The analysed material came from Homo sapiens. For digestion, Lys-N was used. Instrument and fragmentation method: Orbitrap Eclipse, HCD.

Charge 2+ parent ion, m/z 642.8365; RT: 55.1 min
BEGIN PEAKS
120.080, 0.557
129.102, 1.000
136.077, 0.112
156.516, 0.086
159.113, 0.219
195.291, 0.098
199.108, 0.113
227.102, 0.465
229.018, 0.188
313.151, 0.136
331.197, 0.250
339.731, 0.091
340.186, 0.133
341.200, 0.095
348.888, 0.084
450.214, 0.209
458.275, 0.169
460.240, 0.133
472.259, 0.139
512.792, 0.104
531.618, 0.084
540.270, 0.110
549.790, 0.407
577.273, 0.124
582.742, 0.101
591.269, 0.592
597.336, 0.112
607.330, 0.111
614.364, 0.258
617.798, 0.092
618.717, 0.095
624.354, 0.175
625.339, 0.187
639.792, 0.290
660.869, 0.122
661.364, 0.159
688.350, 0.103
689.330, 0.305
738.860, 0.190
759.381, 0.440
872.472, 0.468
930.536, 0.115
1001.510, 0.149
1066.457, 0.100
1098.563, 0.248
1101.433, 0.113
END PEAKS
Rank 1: SVPEIAEVEPSK 0.99
Modifications: none
Elemental formula: C56H93N13O21
Calculated monoisotopic mass: 1283.6609 Da
Precursor mass error: -1.9 ppm
Share of listed intensity explained: 38%
Cleavages seen: 7 of 11
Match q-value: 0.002
Source protein: Microtubule-associated protein 2 (MAP2, P11137)
Precursor neutral mass: 1283.658 Da
Identified fragments: y3 331.20 | y4 460.24 | y6 688.35 | y7 759.38 | y8 872.47 | y9 1001.51 | y10 1098.56 | y10^2 549.79 | y1-H2O 129.10 | a2 159.11 | internal-PEI 340.19 | internal-PEIAE 540.27